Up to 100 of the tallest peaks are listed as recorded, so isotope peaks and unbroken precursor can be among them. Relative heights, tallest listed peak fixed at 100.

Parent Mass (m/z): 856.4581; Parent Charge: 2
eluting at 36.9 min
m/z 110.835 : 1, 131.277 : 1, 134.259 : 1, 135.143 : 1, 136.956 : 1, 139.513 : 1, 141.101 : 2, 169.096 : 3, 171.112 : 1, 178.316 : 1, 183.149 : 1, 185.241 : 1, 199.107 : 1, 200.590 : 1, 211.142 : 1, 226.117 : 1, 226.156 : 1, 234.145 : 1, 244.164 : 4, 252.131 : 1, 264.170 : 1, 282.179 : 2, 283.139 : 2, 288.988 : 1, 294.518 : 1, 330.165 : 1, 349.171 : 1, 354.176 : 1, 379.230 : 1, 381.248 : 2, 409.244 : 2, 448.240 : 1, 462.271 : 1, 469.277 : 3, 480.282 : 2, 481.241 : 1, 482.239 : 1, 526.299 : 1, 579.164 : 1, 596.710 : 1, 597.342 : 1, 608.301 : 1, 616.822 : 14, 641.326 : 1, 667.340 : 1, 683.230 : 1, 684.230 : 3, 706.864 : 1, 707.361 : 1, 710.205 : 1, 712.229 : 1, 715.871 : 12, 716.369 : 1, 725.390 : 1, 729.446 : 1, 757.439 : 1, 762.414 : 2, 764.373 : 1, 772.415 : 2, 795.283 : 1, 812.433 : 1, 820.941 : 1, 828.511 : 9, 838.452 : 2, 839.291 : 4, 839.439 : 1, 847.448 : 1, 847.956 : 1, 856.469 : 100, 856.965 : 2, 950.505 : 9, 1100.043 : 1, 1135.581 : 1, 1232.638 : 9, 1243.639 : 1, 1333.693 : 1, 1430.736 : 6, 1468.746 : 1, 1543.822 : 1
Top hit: APLPTPGQPQQQPQPK - secure, 99%
Elemental formula: C76H122N22O23
Precursor mass error: -2.1 ppm
Cleavages seen: 11 of 15
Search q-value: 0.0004
From protein: non-specific serine/threonine protein kinase (FGENESH: predicted gene_9.447, A0A0K3CLB2)
Taxon: Rhodotorula toruloides
Order not shown by the fragments: G7-Q8, P9-Q10, P13-Q14, P15-K16
Marked peaks: y2 at 244.164, y4 at 469.277, y5 at 597.342, y6 at 725.390, y8 at 950.505, y10 at 1135.581, y11 at 1232.638, y11(2+) at 616.822, y12 at 1333.693, y12(2+) at 667.340, y13 at 1430.736, y13(2+) at 715.871, y14 at 1543.822, y14(2+) at 772.415, y15(2+) at 820.941, b2 at 169.096, b3 at 282.179, b4 at 379.230, b5 at 480.282, b8 at 762.414, b12 at 1243.639, b14 at 1468.746, y2-H2O at 226.156, y11-NH3(2+) at 608.301, y13-H2O(2+) at 706.864, y15-NH3(2+) at 812.433, b3-H2O at 264.170, b5-H2O at 462.271, a2 at 141.101, prec-H2O(2+) at 847.448, internal PT-CO at 171.112, internal PL-CO at 183.149, internal PT at 199.107, internal PL at 211.142, internal QP at 226.117, internal PGQ at 283.139, internal QPQ at 354.176, internal PLPT at 409.244, internal PTPGQ at 481.241, internal QPQQ at 482.239, y13-H2O(2+) M+1 at 707.361, y13(2+) M+1 at 716.369, prec-H2O(2+) M+1 at 847.956

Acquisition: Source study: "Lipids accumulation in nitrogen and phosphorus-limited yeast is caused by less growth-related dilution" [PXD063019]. Species listed for the study: Yarrowia lipolytica and Rhodotorula toruloides. Conditions of this sample: strain: IFO0880; material: cells; method: label-free data-dependent acquisition, Orbitrap Fusion Lumos. Peptides were produced with trypsin as the protease. The peptide ions were fragmented by HCD.